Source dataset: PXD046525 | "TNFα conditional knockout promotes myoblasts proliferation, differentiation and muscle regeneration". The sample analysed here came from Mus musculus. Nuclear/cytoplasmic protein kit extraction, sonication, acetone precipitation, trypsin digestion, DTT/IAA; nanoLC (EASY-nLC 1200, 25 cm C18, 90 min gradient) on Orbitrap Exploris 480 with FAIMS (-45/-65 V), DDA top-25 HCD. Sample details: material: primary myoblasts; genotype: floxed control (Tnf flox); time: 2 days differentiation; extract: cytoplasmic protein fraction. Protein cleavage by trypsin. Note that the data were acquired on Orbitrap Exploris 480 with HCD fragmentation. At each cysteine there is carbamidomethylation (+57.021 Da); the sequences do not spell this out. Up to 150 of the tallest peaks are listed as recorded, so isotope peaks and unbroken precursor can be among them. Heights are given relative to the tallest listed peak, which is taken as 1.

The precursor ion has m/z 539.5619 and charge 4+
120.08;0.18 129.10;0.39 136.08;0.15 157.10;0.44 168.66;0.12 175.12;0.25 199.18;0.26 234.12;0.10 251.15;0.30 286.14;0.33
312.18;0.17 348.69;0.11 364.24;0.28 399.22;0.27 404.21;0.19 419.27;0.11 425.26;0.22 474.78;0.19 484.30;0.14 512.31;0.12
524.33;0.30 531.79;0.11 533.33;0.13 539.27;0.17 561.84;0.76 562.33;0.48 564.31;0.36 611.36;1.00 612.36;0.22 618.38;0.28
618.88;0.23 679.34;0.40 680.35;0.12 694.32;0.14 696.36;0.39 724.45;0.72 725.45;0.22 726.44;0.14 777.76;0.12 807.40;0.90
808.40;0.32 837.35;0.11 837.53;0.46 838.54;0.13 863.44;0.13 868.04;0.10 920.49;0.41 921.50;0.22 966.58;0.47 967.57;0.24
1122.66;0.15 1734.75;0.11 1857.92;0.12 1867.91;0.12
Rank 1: IHIAEDQLIGVELLSVLHR
Posterior probability: 99%
PTMs: none
Molecular formula: C97H163N27O28
Matched intensity: 77%
Backbone bonds with an ion: 16 of 18
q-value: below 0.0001
From protein: HEAT repeat-containing protein 5B (Heatr5b, Q8C547)
Measured neutral mass: 2154.218 Da
Order taken from the database: I1-H2, A4-E5
Fragment matches: int GV-CO = 129.10, int GV = 157.10, y1 = 175.12, b2 = 251.15, int GVE = 286.14, y2 = 312.18, b3 = 364.24, int IGVE = 399.22, b7²⁺ = 404.21, y7²⁺ = 419.27, y3 = 425.26, y4 = 524.33, y9²⁺ = 533.33, y10²⁺ = 561.84, y10²⁺ 13C = 562.33, b5 = 564.31, y5 = 611.36, y5 13C = 612.36, y11²⁺ = 618.38, y11²⁺ 13C = 618.88, b6 = 679.34, y6 = 724.45, y6 13C = 725.45, b7 = 807.40, b7 13C = 808.40, y7 = 837.53, b8 = 920.49, b8 13C = 921.50, y8 = 966.58, y8 13C = 967.57, y10 = 1122.66